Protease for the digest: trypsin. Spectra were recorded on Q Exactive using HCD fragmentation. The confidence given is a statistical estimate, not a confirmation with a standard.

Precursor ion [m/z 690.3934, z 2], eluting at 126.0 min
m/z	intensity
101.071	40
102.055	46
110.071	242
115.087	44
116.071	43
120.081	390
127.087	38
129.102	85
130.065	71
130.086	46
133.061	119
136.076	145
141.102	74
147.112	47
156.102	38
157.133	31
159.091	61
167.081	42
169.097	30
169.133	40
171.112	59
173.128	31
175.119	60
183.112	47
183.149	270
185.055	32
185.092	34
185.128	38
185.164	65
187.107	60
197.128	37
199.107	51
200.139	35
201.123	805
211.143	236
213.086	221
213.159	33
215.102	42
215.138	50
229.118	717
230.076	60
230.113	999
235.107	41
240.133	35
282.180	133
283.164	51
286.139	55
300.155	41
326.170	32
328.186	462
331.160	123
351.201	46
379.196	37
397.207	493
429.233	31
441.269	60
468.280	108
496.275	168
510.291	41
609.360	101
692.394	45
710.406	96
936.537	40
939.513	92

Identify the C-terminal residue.
N = asparagine.

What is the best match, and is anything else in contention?
DIVIPLADVITPN
Probability: 99%

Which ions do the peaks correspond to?
- y1, 133.061
- internal LA-CO, 157.133
- internal TP-CO, 171.112
- internal IP-CO, 183.149
- internal LA, 185.128
- internal IV-CO, 185.164
- internal DV-CO, 187.107
- internal IT-H2O, 197.128
- internal TP, 199.107
- a2, 201.123
- internal IP, 211.143
- y2-NH3, 213.086
- internal IV, 213.159
- internal DV, 215.102
- internal IT, 215.138
- b2, 229.118
- y2, 230.113
- internal PLA, 282.180
- internal ADV, 286.139
- internal LAD, 300.155
- b3, 328.186
- y3, 331.160
- internal PLAD, 397.207
- internal DVIT, 429.233
- b4, 441.269
- internal PLADV, 496.275
- internal PLADVI, 609.360
- b9, 936.537
- y9, 939.513

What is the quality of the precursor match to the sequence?
The calculated m/z equals 690.3927; accordingly, the error equals +1.1 ppm.

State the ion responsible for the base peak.
The identity of the m/z 230.113 peak is y2: the last 2 residues (PN), charge 1+.

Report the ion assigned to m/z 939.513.
Identity of m/z 939.513: y9 - the last 9 residues (PLADVITPN), charge 1+.